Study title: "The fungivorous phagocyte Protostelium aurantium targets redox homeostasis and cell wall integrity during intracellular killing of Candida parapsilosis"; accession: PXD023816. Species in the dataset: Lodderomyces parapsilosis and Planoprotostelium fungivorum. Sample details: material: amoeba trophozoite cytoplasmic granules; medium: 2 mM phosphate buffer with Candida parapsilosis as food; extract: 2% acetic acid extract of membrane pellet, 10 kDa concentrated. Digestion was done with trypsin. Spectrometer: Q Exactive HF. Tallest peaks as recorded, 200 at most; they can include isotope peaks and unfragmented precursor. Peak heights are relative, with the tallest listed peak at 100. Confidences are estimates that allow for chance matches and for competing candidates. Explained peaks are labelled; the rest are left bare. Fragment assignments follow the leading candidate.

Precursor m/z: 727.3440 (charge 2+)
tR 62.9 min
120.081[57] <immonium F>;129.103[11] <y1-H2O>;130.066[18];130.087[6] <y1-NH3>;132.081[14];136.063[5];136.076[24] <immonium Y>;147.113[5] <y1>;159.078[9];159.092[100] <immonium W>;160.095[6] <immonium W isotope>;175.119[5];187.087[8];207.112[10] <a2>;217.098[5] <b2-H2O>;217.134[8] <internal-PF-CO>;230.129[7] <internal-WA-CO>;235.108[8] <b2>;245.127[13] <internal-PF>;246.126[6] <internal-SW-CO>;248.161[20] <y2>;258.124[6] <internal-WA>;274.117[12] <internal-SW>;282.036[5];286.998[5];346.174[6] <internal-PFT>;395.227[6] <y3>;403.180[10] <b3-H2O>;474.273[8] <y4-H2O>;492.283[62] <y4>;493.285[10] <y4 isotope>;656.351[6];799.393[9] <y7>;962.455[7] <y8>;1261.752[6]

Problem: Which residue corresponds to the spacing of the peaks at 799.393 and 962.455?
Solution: Taking the difference yields 163.062, in agreement with tyrosine (Y), residue mass 163.063.

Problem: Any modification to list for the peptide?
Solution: No, none.

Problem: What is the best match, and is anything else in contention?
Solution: {"FSWAYGSYPFTK": "99%"}

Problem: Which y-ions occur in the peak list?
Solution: y1, y2, y3, y4, y7 and y8.